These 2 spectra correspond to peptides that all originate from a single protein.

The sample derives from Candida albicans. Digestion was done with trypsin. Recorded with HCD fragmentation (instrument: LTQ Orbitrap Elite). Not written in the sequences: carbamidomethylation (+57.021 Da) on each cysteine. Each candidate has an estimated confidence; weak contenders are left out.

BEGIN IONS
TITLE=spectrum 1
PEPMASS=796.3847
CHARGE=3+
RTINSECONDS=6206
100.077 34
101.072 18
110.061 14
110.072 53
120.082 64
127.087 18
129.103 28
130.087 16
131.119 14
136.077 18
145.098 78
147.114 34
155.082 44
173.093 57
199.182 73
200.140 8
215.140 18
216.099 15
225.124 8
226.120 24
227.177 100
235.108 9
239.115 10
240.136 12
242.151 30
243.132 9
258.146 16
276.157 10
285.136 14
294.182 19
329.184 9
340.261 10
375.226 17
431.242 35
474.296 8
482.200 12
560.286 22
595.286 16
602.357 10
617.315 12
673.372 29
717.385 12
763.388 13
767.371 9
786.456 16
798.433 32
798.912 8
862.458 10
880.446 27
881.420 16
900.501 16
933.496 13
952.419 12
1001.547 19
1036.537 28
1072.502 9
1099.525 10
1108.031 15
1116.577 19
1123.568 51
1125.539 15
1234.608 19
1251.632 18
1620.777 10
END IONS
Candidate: ATAGDTHLGGQDFDTNLLEHFK - 99%
Interpreted peaks:
* 101.072 = Imm-Q
* 110.072 = Imm-H
* 120.082 = Imm-F
* 129.103 = y1-H2O+
* 130.087 = y1-NH3+
* 145.098 = a2+
* 147.114 = y1+
* 155.082 = b2-H2O+
* 173.093 = b2+
* 216.099 = internal TN
* 226.120 = b3-H2O+
* 239.115 = internal TH
* 285.136 = internal HF
* 294.182 = y2+
* 329.184 = internal TNL
* 431.242 = y3+
* 560.286 = y4+
* 673.372 = y5+
* 767.371 = b8+
* 786.456 = y6+
* 881.420 = b10+
* 900.501 = y7+
* 1001.547 = y8+
* 1072.502 = y19++
* 1099.525 = y20-NH3++
* 1108.031 = y20++
* 1116.577 = y9+
* 1620.777 = y14+
Further peaks fit a co-eluting peptide: LLIQSGVYDQVVEK (2+, m/z 795.94): b2+ 227.177, y2+ 276.157, b3+ 340.261, y3+ 375.226, y4+ 474.296, y5+ 602.357, y6+ 717.385, y7+ 880.446, y9+ 1036.537, y10+ 1123.568, y11+ 1251.632

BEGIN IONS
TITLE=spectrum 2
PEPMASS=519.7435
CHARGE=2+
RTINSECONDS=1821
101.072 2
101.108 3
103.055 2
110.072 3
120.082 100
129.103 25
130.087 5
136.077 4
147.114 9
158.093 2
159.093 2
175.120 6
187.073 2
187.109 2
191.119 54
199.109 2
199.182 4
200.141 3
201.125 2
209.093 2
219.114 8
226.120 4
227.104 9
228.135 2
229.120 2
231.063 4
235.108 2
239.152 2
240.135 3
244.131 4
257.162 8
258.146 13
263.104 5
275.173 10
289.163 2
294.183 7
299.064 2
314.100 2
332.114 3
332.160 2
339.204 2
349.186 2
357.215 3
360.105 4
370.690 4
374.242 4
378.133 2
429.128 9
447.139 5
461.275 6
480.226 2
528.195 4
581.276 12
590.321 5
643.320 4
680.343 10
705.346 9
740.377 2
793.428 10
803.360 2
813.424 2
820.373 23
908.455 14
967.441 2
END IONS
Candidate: AFDDESVQK - 99%
Interpreted peaks:
* 101.072 = Imm-Q
* 101.108 = Imm-K
* 120.082 = Imm-F
* 129.103 = y1-H2O+
* 130.087 = y1-NH3+
* 147.114 = y1+
* 187.109 = internal SV
* 191.119 = a2+
* 200.141 = internal VQ-CO
* 219.114 = b2+
* 228.135 = internal VQ
* 231.063 = internal DD
* 235.108 = internal FD-CO
* 257.162 = y2-H2O+
* 258.146 = y2-NH3+
* 263.104 = internal FD
* 275.173 = y2+
* 357.215 = y3-NH3+
* 360.105 = internal DDE
* 374.242 = y3+
* 378.133 = internal FDD
* 447.139 = internal DDES
* 461.275 = y4+
* 590.321 = y5+
* 705.346 = y6+
* 820.373 = y7+
* 967.441 = y8+

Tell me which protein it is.
Hsp70 chaperone Ssb (SSB1, Q5A397).

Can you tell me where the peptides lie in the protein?
AFDDESVQK (79-87), ATAGDTHLGGQDFDTNLLEHFK (224-245).

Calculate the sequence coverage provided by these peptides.
The coverage comes to 31 of 613 residues, or 5%.